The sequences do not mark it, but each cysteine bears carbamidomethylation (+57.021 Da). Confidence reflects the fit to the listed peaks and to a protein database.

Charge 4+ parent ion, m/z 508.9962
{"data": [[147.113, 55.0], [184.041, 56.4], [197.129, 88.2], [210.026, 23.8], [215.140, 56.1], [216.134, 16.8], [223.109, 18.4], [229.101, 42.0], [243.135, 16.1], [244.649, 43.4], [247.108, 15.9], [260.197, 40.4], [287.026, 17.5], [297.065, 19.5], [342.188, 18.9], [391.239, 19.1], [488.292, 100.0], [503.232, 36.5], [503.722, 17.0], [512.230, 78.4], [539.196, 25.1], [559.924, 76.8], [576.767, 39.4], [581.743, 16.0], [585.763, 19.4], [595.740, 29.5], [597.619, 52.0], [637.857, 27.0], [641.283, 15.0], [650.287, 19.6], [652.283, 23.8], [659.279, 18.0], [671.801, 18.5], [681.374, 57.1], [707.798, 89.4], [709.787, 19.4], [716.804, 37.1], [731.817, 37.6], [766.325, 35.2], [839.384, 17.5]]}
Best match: ELLSKYEFPGDDIPMIK with a calcium ion in place of two protons (+37.947 Da); the site is not settled
ID confidence: 90%
Fragment assignments:
147.113 → y1
215.140 → a2
216.134 → internal SK
229.101 → internal PM
243.135 → b2
244.649 → y4^2+
260.197 → y2
342.188 → internal IPM
391.239 → y3
488.292 → y4
503.722 → y9-NH3^2+
512.230 → y9^2+
559.924 → y14^3+
585.763 → y10^2+
597.619 → y15^3+
641.283 → y11-H2O^2+
650.287 → y11^2+
707.798 → b12-H2O^2+
716.804 → b12^2+
731.817 → y12^2+
839.384 → y14^2+

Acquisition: Digestion protease: trypsin. The instrument used was Q Exactive.